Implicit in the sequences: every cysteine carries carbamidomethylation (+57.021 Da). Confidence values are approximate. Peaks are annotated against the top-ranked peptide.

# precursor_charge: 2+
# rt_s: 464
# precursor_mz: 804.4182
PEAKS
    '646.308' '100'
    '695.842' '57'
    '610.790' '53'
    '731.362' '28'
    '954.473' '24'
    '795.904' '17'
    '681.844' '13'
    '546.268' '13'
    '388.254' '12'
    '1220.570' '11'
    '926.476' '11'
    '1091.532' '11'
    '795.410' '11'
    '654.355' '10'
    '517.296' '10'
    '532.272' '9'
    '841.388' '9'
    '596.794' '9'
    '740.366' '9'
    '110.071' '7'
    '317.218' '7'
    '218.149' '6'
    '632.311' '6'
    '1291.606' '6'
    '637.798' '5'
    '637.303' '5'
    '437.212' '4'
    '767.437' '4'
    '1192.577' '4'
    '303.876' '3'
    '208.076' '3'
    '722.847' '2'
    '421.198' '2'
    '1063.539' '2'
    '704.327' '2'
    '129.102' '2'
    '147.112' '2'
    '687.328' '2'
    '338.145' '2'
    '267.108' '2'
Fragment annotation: 147.112 = y1 | 218.149 = y2 | 317.218 = y3 | 388.254 = y4 | 517.296 = y5 | 654.355 = y6 | 767.437 = y7 | 704.327 = b7 | 841.388 = b8 | 421.198 = b8^2 | 954.473 = b9 | 1091.532 = b10 | 546.268 = b10^2 | 1220.570 = b11 | 610.790 = b11^2 | 1291.606 = b12 | 646.308 = b12^2 | 695.842 = b13^2 | 731.362 = b14^2 | 129.102 = y1-18 | 637.303 = b12-18^2 | 637.798 = b12-17^2 | 687.328 = b13-17^2 | 722.847 = b14-17^2 | 926.476 = a9 | 1063.539 = a10 | 1192.577 = a11 | 795.410 = prec-18^2 | 795.904 = prec-17^2 | 267.108 = internal HQ(deam) | 338.145 = internal HQ(deam)A | 437.212 = internal HQ(deam)AV | 110.071 = immonium H
Proposed sequence: RGSNTTSHLHQ(deam)AVAK - 0.99
Modifications: deamidation on Q11
Formula: C66H110N24O23
Calculated mass: 1606.8176 Da
Explained intensity: 90%
Cleavages seen: 8 of 14
Protein match: Cytochrome b-c1 complex subunit 2, mitochondrial (UQCRC2, P22695)
Protein positions: 301-315
Organism: Homo sapiens
Neutral mass: 1606.822 Da
Residues whose order the peaks leave open: R1-S7

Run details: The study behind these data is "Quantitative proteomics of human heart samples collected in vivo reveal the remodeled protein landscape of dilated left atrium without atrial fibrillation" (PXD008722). Sample source (organism): Homo sapiens. Sample conditions: material: right atrium biopsy; clinical group: mitral valve regurgitation; fraction: 12. The proteins underwent trypsin digestion. The mass spectrometer used was Q Exactive, with HCD as the fragmentation method.